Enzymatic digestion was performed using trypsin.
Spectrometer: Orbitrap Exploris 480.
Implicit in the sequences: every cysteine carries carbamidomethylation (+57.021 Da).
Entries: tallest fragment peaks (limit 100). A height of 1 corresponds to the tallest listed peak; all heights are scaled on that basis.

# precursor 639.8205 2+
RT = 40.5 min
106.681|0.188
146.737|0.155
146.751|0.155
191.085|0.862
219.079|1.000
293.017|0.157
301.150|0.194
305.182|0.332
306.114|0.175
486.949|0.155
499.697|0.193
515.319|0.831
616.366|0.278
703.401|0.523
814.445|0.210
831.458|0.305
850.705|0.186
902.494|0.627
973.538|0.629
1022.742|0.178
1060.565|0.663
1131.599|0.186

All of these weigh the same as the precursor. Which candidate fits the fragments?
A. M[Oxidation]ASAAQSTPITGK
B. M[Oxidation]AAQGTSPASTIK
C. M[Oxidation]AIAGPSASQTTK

Chosen: A (M[Oxidation]ASAAQSTPITGK).

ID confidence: almost certain
Peak assignments: [(191.085, "a2"), (219.079, "b2"), (301.150, "int ASAA"), (305.182, "y3"), (306.114, "b3"), (515.319, "y5"), (616.366, "y6"), (703.401, "y7"), (831.458, "y8"), (902.494, "y9"), (973.538, "y10"), (1060.565, "y11"), (1131.599, "y12")]